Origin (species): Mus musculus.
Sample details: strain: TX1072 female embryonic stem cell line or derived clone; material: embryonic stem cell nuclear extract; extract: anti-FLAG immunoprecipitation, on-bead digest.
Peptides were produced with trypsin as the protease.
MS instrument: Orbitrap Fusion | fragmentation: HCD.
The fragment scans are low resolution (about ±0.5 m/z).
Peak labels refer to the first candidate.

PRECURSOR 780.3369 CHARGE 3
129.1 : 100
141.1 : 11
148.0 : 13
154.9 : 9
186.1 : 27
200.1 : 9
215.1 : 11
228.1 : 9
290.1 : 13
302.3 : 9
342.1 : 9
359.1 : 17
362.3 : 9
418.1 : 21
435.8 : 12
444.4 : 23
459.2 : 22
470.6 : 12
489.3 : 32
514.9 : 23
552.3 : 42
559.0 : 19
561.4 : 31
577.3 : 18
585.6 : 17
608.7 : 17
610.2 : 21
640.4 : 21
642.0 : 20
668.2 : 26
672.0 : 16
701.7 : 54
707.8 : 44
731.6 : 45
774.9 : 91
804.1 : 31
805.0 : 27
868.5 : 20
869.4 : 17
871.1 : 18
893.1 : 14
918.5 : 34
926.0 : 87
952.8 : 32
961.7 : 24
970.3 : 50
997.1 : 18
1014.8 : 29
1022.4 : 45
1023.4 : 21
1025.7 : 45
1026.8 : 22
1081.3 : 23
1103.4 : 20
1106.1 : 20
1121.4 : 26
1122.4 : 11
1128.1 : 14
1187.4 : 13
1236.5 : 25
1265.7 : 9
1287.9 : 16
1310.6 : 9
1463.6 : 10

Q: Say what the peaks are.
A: y1 at 148.0, b2 at 186.1, y3 at 290.1, y4 at 418.1, b5 at 459.2, y5 at 489.3, y12^2+ at 552.3, b11^2+ at 561.4, b22^3+ at 707.8, b23^3+ at 731.6, b16^2+ at 804.1, b18^2+ at 868.5, y10 at 918.5, b19^2+ at 926.0, b20^2+ at 961.7, b10 at 1022.4, b10 M+1 at 1023.4, b21^2+ at 1025.7, b11-18 or y12 at 1103.4, y23^2+ at 1106.1, b11 at 1121.4, b11 M+1 at 1122.4, b12 at 1236.5

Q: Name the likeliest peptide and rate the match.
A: KGTGDCSDEEVDGKADGADAKAAE 0.99

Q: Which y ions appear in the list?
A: y1, y3, y4, y5, y10, y12 and y23.

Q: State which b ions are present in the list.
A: b2, b5, b10, b11, b12, b16, b18, b19, b20, b21, b22 and b23.

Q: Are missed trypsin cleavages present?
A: The peptide has 3, after K1, K14 and K21.